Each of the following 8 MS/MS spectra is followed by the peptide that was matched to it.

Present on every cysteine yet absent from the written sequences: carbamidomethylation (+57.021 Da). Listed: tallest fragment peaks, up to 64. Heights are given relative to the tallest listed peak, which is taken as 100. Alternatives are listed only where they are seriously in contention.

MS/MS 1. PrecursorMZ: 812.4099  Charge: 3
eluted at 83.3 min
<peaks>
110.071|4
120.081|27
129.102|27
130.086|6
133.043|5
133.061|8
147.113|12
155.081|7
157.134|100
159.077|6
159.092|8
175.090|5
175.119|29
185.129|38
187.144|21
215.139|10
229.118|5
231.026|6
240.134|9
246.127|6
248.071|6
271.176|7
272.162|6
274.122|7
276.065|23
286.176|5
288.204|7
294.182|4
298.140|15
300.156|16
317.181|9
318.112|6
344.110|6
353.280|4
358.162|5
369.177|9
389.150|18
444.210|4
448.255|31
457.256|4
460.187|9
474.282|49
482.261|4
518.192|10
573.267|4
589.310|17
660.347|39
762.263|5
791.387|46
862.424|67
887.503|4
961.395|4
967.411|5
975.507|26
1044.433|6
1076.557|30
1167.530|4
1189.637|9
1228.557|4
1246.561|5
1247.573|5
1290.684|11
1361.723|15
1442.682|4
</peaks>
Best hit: AIDCLEDEKATLTLAMADWLR
Probability: 99%
Matched intensity: 75%
Bond coverage: 16 of 20
Peak assignments: 133.043 immonium C(cam), 157.134 a2, 159.092 immonium W, 175.119 y1, 185.129 b2, 187.144 int. TL-CO, 215.139 int. TL, 229.118 int. ID, 246.127 int. CL-CO, 248.071 int. DC-CO, 271.176 y2-NH3, 272.162 a3, 274.122 int. CL, 276.065 int. DC, 286.176 int. ATL, 288.204 y2, 300.156 b3, 318.112 int. MAD, 358.162 int. LED, 389.150 int. IDC, 444.210 int. DEKA, 457.256 y3-NH3, 460.187 b4, 474.282 y3, 518.192 int. DCLE, 573.267 b5, 589.310 y4, 660.347 y5, 791.387 y6, 862.424 y7, 975.507 y8, 1076.557 y9, 1189.637 y10, 1228.557 b11-H2O, 1246.561 b11, 1247.573 b11 isotope, 1290.684 y11, 1361.723 y12, 1442.682 b13-H2O

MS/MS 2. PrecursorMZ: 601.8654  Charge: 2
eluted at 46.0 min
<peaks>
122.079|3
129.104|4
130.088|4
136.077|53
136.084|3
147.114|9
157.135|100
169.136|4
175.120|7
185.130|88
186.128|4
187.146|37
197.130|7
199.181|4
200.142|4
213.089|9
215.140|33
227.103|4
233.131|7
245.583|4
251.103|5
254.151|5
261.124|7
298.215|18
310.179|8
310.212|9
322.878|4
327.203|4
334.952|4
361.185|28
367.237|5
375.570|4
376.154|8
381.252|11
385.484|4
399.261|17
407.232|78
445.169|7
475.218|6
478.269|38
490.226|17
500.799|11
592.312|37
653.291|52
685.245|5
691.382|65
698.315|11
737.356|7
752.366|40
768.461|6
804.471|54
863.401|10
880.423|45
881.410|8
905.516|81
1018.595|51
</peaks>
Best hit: AILTLVNAPYK
Probability: 99%
Matched intensity: 71%
Bond coverage: 9 of 10
From protein: Phospholipid phosphatase 2 (PLPP2, O43688)
Species: Homo sapiens
Peak assignments: 129.104 y1-H2O, 130.088 y1-NH3, 136.077 immonium Y, 147.114 y1, 157.135 a2, 185.130 b2, 187.146 int. LT-CO, 197.130 int. LT-H2O, 215.140 int. LT, 233.131 int. PY-CO, 261.124 int. PY, 298.215 b3, 310.179 y2, 327.203 int. LVN, 381.252 b4-H2O, 399.261 b4, 407.232 y3, 478.269 y4, 500.799 y9-H2O 2+, 592.312 y5, 691.382 y6, 804.471 y7, 905.516 y8, 1018.595 y9

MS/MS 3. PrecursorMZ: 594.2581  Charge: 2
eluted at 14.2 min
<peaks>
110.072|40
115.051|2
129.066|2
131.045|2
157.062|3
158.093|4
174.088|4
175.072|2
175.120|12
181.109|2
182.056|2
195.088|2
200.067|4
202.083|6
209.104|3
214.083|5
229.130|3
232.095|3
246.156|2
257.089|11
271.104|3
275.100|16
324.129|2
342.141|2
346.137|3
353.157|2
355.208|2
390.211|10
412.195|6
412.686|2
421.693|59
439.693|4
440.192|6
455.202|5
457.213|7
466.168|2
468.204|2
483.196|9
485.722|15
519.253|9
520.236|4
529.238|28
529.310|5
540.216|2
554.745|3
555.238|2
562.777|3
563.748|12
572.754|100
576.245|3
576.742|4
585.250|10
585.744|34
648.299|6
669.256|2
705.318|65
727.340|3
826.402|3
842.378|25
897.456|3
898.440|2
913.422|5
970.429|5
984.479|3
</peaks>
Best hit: (carb)-SSGAHGEEGSAR
Probability: 99%
Matched intensity: 67%
Bond coverage: 10 of 11
From protein: Cytochrome c oxidase subunit 6A1, mitochondrial (COX6A1, P12074)
Species: Homo sapiens
Peak assignments: 110.072 immonium H, 129.066 int. GA, 131.045 b1, 158.093 y1-NH3, 175.120 y1, 181.109 int. AH-CO, 195.088 int. HG, 200.067 b2-H2O, 209.104 int. AH, 229.130 y2-NH3, 246.156 y2, 257.089 b3-H2O, 275.100 b3, 324.129 int. HGE, 346.137 b4, 353.157 int. SGAH, 390.211 y4, 412.686 y8-H2O 2+, 421.693 y8 2+, 455.202 a5, 457.213 y9 2+, 483.196 b5, 485.722 y10 2+, 519.253 y5, 520.236 y11-H2O 2+, 529.238 y11 2+, 540.216 b6, 585.250 precursor-H2O 2+, 585.744 precursor-NH3 2+, 648.299 y6, 669.256 b7, 705.318 y7, 842.378 y8, 913.422 y9, 970.429 y10

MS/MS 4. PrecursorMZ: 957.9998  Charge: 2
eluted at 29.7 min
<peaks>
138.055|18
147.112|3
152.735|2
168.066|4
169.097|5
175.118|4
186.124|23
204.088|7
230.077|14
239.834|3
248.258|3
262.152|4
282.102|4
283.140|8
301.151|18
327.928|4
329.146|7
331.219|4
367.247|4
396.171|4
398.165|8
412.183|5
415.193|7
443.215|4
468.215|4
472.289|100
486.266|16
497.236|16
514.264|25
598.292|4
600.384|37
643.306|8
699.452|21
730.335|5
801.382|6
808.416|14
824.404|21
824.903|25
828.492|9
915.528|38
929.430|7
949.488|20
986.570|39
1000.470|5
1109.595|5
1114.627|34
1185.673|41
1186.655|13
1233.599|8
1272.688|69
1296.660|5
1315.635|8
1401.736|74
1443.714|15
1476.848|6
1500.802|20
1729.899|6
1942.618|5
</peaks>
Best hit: GKDNVESAQASEVKPLRS
Probability: 99%
Matched intensity: 80%
Bond coverage: 14 of 17
From protein: Cadherin-17 (CDH17, Q12864)
Species: Homo sapiens
Peak assignments: 169.097 b2-NH3, 186.124 b2, 230.077 int. DN, 262.152 y2, 283.140 b3-H2O, 301.151 b3, 329.146 int. DNV, 367.247 int. PLR, 398.165 b4-NH3, 415.193 b4, 472.289 y4, 486.266 a5, 497.236 b5-NH3, 514.264 b5, 600.384 y5, 643.306 b6, 699.452 y6, 730.335 b7, 801.382 b8, 828.492 y7, 915.528 y8, 929.430 b9, 949.488 precursor-NH3 2+, 986.570 y9, 1000.470 b10, 1114.627 y10, 1185.673 y11, 1272.688 y12, 1315.635 b13, 1401.736 y13, 1443.714 b14, 1500.802 y14, 1729.899 y16

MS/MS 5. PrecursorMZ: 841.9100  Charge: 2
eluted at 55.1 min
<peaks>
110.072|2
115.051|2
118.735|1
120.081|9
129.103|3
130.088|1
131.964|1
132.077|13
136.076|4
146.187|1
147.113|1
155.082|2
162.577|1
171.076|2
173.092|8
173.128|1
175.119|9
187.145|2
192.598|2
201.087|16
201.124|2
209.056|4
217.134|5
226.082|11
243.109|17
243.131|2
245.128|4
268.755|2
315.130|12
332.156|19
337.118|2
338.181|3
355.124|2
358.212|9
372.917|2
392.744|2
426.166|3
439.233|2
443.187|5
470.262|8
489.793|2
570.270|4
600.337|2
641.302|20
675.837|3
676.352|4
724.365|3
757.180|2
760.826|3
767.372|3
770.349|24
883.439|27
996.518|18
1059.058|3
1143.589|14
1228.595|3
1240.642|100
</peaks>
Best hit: AENQPFLIEAMTYR
Probability: 90%
Matched intensity: 73%
Bond coverage: 12 of 13
From protein: 2-oxoisovalerate dehydrogenase subunit alpha, mitochondrial (BCKDHA, P12694)
Species: Homo sapiens
Peak assignments: 120.081 immonium F, 136.076 immonium Y, 173.092 a2, 175.119 y1, 201.087 b2, 217.134 int. PF-CO, 243.109 int. NQ, 245.128 int. PF, 315.130 b3, 338.181 y2, 358.212 int. PFL, 426.166 b4-NH3, 439.233 y3, 443.187 b4, 570.270 y4, 600.337 int. PFLIE, 641.302 y5, 675.837 y11-H2O 2+, 770.349 y6, 883.439 y7, 996.518 y8, 1143.589 y9, 1240.642 y10

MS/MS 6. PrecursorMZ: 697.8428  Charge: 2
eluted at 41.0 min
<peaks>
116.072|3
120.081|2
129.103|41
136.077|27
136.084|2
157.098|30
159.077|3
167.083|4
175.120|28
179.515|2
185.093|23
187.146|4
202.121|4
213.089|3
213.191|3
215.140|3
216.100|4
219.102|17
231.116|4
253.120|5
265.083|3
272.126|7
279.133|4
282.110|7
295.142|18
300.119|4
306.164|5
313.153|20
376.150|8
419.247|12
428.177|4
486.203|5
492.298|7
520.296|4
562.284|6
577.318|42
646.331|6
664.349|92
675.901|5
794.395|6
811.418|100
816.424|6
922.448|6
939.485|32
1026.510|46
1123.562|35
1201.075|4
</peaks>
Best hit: GVDPSQFSGTLMR
Probability: 99%
Matched intensity: 83%
Bond coverage: 11 of 12
From protein: Protein phosphatase PTC7 homolog (PPTC7, Q8NI37)
Species: Homo sapiens
Peak assignments: 120.081 immonium F, 129.103 a2, 157.098 b2, 159.077 int. GT, 167.083 int. PS-H2O, 175.120 y1, 185.093 int. PS, 187.146 int. TL-CO, 213.089 int. DP, 215.140 int. TL, 216.100 int. SQ, 272.126 b3, 282.110 int. DPS-H2O, 295.142 int. PSQ-H2O, 300.119 int. DPS, 306.164 y2, 313.153 int. PSQ, 419.247 y3, 520.296 y4, 562.284 y10 2+, 577.318 y5, 664.349 y6, 794.395 y7-NH3, 811.418 y7, 922.448 y8-NH3, 939.485 y8, 1026.510 y9, 1123.562 y10

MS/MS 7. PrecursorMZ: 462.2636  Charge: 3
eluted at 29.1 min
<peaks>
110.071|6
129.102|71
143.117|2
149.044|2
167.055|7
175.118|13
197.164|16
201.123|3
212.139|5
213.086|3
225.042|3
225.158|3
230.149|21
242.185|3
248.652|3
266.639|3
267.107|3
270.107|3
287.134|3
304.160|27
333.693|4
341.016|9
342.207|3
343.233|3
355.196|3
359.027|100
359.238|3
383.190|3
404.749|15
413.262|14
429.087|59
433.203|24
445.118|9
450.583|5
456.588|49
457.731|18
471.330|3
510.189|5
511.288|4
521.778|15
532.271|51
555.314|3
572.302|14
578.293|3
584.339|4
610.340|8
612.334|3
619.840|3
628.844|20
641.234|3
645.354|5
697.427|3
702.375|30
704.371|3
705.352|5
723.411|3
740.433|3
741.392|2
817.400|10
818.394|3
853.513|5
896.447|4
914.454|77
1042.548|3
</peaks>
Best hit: KITKPDGIVEER
Probability: 99%
Matched intensity: 52%
Bond coverage: 11 of 11
From protein: HCLS1-associated protein X-1 (HAX1, O00165)
Species: Homo sapiens
Peak assignments: 175.118 y1, 212.139 int. TK-H2O, 213.086 int. PD, 225.158 b2-NH3, 230.149 int. TK, 242.185 b2, 266.639 y4 2+, 270.107 int. PDG, 287.134 y2-NH3, 304.160 y2, 333.693 b6-NH3 2+, 342.207 b6 2+, 343.233 b3, 383.190 int. PDGI, 433.203 y3, 456.588 precursor-NH3 3+, 457.731 y8 2+, 471.330 b4, 521.778 y9 2+, 532.271 y4, 572.302 y10 2+, 619.840 y11-H2O 2+, 628.844 y11 2+, 645.354 y5, 702.375 y6, 740.433 b7, 817.400 y7, 853.513 b8, 896.447 y8-H2O, 914.454 y8, 1042.548 y9

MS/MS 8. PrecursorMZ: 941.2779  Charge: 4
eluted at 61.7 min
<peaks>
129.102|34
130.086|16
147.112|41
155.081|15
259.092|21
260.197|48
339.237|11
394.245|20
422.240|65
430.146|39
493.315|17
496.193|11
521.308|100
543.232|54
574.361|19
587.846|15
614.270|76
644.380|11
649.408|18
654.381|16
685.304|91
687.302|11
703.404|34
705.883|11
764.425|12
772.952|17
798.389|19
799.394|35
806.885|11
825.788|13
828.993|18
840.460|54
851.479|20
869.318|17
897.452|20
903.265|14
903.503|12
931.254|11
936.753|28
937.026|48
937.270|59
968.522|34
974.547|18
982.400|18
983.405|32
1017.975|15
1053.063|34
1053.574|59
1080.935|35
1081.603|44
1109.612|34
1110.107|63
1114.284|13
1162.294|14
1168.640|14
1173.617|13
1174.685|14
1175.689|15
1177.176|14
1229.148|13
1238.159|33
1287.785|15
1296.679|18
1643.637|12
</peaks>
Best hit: PGPGLVKDSPLLLQQISAMRLHISQLQHENSILK at M+1
Probability: 85%
Matched intensity: 56%
Bond coverage: 19 of 33
From protein: Dynactin subunit 1 (DCTN1, Q14203)
Species: Homo sapiens
Peak assignments: 129.102 y1-H2O, 130.086 y1-NH3, 147.112 y1, 155.081 b2, 260.197 y2, 394.245 a5, 422.240 b5, 493.315 a6, 521.308 b6, 574.361 y5, 587.846 b12 2+, 644.380 b13 2+, 649.408 b7, 703.404 y6, 764.425 b8, 828.993 b16 2+, 840.460 y7, 851.479 b9, 936.753 precursor-NH3 4+, 968.522 y8, 974.547 b27 3+, 1053.063 y18 2+, 1053.574 y18 2+ isotope, 1080.935 y28 3+, 1081.603 y9, 1109.612 y19 2+, 1110.107 y19 2+ isotope, 1173.617 y20 2+, 1174.685 b12, 1175.689 b12 isotope, 1229.148 y21-NH3 2+, 1287.785 b13, 1296.679 y11

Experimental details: Species sampled: Homo sapiens. Tandem mass spectra were obtained by HCD.